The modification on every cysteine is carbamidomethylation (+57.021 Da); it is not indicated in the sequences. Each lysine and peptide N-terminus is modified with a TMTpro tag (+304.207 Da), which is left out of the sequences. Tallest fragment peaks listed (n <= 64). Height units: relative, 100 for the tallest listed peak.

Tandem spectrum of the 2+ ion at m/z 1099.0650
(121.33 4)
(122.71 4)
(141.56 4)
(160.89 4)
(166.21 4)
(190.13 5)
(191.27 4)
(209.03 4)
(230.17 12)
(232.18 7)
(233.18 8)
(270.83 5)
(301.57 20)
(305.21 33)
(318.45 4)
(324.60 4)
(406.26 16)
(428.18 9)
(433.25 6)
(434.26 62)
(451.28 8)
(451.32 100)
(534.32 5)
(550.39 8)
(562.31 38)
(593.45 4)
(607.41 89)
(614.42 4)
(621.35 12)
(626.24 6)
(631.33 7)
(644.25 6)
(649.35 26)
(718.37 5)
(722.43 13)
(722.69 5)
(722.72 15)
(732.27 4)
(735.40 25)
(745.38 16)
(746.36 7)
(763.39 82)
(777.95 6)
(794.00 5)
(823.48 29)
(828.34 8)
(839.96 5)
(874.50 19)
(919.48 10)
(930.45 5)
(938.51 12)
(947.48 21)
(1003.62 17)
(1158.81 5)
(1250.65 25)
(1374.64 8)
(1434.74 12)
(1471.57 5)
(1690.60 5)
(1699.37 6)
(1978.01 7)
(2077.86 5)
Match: EQSNPSPSQDTDGVK
Chance of being right: 99%
Other possibilities: n/a
PTMs: only the fixed ones
Calculated monoisotopic mass: 2196.1156 Da
Precursor error: -0.0 ppm
From protein: Signal-induced proliferation-associated 1 like 3 (Sipa1l3, F1LYG2)
Location: 89-103
Species: Rattus norvegicus
Assignments:
451.32: y(1)+
607.41: y(3)+
763.39: b(4)+
434.26: b(1)+
562.31: b(2)+
305.21: whole tag
823.48: y(5)+
649.35: b(3)+
735.40: a(4)+
1250.65: y(9)+
947.48: b(6)+
406.26: a(1)+
745.38: b(4)-H2O+
722.43: y(4)+
1434.74: y(11)+
621.35: a(3)+
938.51: y(6)+
919.48: a(6)+
428.18: int(PSQD)
550.39: y(2)+
1374.64: b(10)+
631.33: b(3)-H2O+
746.36: b(4)-NH3+
644.25: int(PSQDTD)
534.32: a(2)+
930.45: b(6)-NH3+

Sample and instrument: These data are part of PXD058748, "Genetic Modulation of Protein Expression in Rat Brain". Taxonomy: Rattus norvegicus. Conditions of this sample: material: whole brain. The proteins were cleaved with trypsin. The peptide ions were fragmented by HCD; the mass spectrometer was Orbitrap Fusion.